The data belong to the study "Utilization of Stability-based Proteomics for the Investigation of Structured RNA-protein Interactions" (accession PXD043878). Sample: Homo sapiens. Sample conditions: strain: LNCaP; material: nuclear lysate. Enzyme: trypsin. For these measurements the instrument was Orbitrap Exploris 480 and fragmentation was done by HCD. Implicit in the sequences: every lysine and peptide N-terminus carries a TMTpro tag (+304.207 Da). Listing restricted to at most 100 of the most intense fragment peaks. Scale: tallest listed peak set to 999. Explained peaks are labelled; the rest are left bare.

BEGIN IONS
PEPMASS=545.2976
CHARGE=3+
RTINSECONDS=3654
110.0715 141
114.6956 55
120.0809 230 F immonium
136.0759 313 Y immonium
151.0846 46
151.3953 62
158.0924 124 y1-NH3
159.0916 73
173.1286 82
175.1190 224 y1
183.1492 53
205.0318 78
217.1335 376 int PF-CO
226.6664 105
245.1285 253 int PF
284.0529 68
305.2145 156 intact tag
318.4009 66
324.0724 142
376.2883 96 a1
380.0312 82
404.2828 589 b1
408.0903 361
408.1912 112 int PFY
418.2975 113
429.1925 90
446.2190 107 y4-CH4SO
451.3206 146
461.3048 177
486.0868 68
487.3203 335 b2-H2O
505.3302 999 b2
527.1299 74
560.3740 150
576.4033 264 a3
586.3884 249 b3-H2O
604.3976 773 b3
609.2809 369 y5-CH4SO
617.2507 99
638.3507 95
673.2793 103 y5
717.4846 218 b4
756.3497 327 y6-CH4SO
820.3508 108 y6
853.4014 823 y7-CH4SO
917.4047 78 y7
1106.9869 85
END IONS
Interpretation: VTVIPFYM[+15.9949]GMR
Assignment confidence: 0.65
Alternative assignments: VTVIPFYMGM[+15.9949]R, 0.35
Localization is not certain.
Source protein: Polymerase delta-interacting protein 2 (POLDIP2, Q9Y2S7)
Residues: 243-253